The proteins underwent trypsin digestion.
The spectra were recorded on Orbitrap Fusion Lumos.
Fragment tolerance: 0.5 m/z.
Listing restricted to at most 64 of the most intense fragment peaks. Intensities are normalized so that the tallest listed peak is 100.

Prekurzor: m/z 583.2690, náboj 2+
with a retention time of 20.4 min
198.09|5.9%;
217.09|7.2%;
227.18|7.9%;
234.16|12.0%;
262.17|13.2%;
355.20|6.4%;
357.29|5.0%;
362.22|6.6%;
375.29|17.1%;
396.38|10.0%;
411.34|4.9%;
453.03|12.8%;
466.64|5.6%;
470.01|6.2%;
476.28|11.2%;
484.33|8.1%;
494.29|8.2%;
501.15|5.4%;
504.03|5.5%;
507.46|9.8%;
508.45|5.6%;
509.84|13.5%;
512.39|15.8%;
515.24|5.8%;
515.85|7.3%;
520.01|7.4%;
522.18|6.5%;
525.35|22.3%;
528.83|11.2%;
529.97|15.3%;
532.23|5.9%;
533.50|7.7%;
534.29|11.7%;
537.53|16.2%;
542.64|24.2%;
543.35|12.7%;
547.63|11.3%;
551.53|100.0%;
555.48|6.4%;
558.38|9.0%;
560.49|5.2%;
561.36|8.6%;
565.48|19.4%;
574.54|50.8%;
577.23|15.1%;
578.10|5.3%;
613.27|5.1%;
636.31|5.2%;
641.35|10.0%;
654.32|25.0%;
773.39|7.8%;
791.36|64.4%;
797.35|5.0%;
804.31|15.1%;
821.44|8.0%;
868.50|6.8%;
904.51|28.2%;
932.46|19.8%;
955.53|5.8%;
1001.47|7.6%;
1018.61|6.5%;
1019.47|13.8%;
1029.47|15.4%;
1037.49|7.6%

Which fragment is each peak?
ion	m/z
y6+	791.36
precursor-H2O++	574.54
y7+	904.51
y5+	654.32
y4+	525.35
b7+	932.46
b3+	375.29
b4+	512.39
b6+	804.31
b8+	1019.47
y8++	509.84
b2+	262.17
y7++	453.03
y2+ or a2+	234.16
y6++	396.38
b5+	641.35
b4-H2O+	494.29
a4+	484.33
y6-H2O+	773.39
y2-NH3+	217.09
y3+	362.22
y8+	1018.61
y5-H2O+	636.31
b3-H2O+	357.29

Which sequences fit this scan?
M[+15.9949]NLHEYQSK
Est. probability: 0.99